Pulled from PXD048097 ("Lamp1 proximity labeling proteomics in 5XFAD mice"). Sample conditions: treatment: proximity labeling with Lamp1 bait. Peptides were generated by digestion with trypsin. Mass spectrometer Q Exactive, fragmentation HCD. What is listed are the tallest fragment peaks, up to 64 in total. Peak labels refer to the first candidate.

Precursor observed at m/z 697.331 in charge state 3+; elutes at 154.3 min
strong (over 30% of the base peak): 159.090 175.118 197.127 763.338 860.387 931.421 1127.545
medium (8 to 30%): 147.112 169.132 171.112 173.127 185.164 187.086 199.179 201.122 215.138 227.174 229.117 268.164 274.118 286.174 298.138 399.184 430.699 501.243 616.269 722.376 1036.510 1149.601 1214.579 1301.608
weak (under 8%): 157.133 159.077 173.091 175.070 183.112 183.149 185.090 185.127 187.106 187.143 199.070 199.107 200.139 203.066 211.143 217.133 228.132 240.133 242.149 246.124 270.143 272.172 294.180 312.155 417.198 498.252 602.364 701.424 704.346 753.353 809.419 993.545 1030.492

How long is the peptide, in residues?
Number of residues: 18.

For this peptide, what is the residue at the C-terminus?
Arginine [R].

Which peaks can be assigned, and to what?
159.090: W immonium
169.132: internal PV-CO
171.112: internal VA
173.127: internal SL-CO
175.070: a2
175.118: y1
183.112: internal SL-H2O
185.090: internal SP
187.106: internal VS
187.143: internal LT-CO
197.127: internal PV
201.122: internal SL
203.066: b2
215.138: internal LT
246.124: internal SW-CO
268.164: internal PVA
274.118: internal SW
298.138: b3-H2O
399.184: b4-H2O
417.198: b4
430.699: y6^2+
498.252: b5-H2O
501.243: y3
616.269: y4
763.338: y5
860.387: y6
931.421: y7
1030.492: y8
1127.545: y9
1214.579: y10
1301.608: y11

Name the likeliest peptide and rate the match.
DSLTVSWSSPVAPFDYYR
Match confidence: secure, 99%
Other candidates: none

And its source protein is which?
Tenascin-R (Tnr, Q8BYI9), residues 878 to 895.